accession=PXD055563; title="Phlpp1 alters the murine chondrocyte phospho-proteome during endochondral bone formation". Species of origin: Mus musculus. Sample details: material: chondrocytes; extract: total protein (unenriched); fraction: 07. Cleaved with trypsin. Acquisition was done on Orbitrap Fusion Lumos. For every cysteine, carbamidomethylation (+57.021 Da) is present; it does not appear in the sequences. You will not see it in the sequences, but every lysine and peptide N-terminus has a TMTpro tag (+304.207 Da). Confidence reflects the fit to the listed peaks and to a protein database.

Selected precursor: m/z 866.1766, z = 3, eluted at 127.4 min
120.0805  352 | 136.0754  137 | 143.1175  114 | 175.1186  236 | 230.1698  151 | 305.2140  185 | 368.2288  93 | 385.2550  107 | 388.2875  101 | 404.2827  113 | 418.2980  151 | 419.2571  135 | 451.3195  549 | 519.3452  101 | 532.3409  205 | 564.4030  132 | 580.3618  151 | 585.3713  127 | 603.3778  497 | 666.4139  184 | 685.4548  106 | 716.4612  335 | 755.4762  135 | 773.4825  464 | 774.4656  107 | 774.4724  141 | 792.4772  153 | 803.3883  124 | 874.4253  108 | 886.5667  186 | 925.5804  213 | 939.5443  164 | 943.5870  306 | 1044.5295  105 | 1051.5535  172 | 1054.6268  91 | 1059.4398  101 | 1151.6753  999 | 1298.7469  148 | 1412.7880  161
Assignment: NLAIGIGIQNFPEGLAVSLPLR (0.99)
Mods: only the fixed ones | Precursor error: +0.3 ppm | Bonds covered: 16 of 21 | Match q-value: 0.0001 | Protein match: Zinc transporter ZIP11 (Slc39a11, Q8BWY7) | Taxon: Mus musculus | Order not shown by the fragments: I8-Q9, G14-L15, A16-V17, S18-L19, P20-L21
Ion assignments: 120.0805 F immonium, 175.1186 y1, 305.2140 whole tag, 368.2288 y3-NH3, 385.2550 y3, 419.2571 b1, 532.3409 b2, 585.3713 y5, 603.3778 b3, 716.4612 b4, 755.4762 y7, 773.4825 b5, 886.5667 b6, 925.5804 y9, 943.5870 b7, 1054.6268 y10, 1151.6753 y11, 1298.7469 y12, 1412.7880 y13